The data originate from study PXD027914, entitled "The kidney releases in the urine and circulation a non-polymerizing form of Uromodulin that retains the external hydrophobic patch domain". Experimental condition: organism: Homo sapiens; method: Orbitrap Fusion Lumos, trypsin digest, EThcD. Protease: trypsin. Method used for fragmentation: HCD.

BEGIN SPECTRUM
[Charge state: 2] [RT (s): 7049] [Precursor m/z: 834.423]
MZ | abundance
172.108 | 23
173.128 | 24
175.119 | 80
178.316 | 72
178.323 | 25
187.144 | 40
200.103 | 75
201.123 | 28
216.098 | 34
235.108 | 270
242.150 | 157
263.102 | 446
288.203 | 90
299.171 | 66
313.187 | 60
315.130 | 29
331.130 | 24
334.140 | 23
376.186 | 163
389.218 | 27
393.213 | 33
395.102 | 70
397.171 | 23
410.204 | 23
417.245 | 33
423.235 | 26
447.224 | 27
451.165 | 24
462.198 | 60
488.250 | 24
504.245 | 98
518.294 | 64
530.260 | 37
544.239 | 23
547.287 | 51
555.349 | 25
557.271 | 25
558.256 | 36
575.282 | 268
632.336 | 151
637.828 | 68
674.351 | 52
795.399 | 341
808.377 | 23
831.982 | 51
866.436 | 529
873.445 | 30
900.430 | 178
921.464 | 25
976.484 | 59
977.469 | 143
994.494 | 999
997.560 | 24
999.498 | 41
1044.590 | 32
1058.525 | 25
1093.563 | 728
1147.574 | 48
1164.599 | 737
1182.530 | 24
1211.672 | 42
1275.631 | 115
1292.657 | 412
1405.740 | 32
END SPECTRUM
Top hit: DFIQAVQAYNTEIR (almost certain)
Share of listed intensity explained: 85%
Cleavages seen: 12 of 13
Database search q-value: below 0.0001
Precursor neutral mass: 1666.831 Da
Residues the ladder does not order: D1-F2
Fragment matches: internal-QA-CO = 172.108, y1 = 175.119, internal-QA = 200.103, internal-NT = 216.098, a2 = 235.108, internal-IQ = 242.150, b2 = 263.102, y2 = 288.203, internal-QAV = 299.171, internal-IQA = 313.187, b3 = 376.186, internal-FIQ = 389.218, y3 = 417.245, b4 = 504.245, y4 = 518.294, y9++ = 547.287, b5-H2O = 557.271, b5-NH3 = 558.256, b5 = 575.282, y5 = 632.336, y11-H2O++ = 637.828, b6 = 674.351, y6 = 795.399, y7 = 866.436, b8 = 873.445, y8-H2O = 976.484, y8-NH3 = 977.469, y8 = 994.494, y9 = 1093.563, y10-NH3 = 1147.574, y10 = 1164.599, y11-NH3 = 1275.631, y11 = 1292.657, y12 = 1405.740